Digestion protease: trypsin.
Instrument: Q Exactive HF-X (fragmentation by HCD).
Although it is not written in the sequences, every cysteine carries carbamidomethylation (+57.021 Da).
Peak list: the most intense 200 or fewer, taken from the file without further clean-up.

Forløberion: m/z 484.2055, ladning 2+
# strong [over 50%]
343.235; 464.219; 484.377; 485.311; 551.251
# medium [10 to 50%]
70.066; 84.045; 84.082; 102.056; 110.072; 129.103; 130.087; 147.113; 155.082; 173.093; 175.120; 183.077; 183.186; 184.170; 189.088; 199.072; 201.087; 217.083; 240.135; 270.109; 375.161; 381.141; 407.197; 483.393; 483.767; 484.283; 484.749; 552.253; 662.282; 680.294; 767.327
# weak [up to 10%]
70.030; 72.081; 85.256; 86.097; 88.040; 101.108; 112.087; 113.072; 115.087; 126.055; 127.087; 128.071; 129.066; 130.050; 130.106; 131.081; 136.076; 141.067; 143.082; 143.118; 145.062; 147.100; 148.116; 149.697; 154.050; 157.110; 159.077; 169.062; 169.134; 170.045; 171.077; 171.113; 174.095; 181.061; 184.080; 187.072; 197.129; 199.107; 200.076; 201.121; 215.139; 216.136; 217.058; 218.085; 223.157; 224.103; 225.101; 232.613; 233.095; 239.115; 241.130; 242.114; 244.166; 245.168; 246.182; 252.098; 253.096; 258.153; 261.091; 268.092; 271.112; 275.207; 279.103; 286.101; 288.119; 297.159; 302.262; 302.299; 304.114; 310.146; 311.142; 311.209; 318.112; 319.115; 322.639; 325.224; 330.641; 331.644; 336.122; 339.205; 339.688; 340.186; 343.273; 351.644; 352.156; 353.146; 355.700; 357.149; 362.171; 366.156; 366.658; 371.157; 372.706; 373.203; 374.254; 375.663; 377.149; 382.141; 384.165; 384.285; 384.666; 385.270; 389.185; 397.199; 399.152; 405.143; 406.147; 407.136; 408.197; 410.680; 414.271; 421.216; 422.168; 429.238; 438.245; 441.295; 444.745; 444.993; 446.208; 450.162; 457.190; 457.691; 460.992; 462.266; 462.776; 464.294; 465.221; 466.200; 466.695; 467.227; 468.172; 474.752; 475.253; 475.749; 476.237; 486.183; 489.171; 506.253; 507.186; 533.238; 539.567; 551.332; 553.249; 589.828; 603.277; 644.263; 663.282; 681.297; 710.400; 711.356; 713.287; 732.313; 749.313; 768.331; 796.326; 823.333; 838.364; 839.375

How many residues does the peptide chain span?
Residue count: 9.

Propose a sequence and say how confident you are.
  EASESGPM(+31.99)K - 0.90

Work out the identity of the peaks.
Imm-P 70.066, Imm-E-H2O 84.045, Imm-K-NH3 84.082, Imm-K 101.108, a1 102.056, int GP-CO 127.087, y1-H2O 129.103, y1-NH3 130.087, y1-H2O iso1 130.106, int AS-CO 131.081, int AS-H2O 141.067, int SG 145.062, y1 147.113, y1 iso1 148.116, int GP 155.082, int AS 159.077, a2 173.093, a2 iso1 174.095, b2-H2O 183.077, b2-H2O iso1 184.080, int SE-CO 189.088, int SE-H2O 199.072, int SE-H2O iso1 200.076, b2 201.087, int SE 217.083, int SE iso1 218.085, int SGP-H2O 224.103, y4++ 232.613, int PM(+31.99)-CO 233.095, int SGP 242.114, int PM(+31.99) 261.091, b3-H2O 270.109, b3-H2O iso1 271.112, b3 288.119, int SES 304.114, y2 310.146, int GPM(+31.99) 318.112, int GPM(+31.99) iso1 319.115, y6-H2O++ 331.644, int ESGP 371.157, y7-H2O++ 375.161, y7-H2O++ iso1 375.663, y7++ 384.165, y7++ iso1 384.666, y3-H2O 389.185, b4-H2O 399.152, int SGPM(+31.99) 405.143, int SGPM(+31.99) iso1 406.147, y3 407.197, y3 iso1 408.197, y8-H2O++ 410.680, y4-H2O 446.208, y4 464.219, y4 iso1 465.221, b5-H2O 486.183, y5-H2O 533.238, y5 551.251, y5 iso1 552.253, y6-H2O 662.282, y6-H2O iso1 663.282, y6 680.294, y6 iso1 681.297, y7-H2O 749.313, y7 767.327, y7 iso1 768.331, y8 838.364, y8 iso1 839.375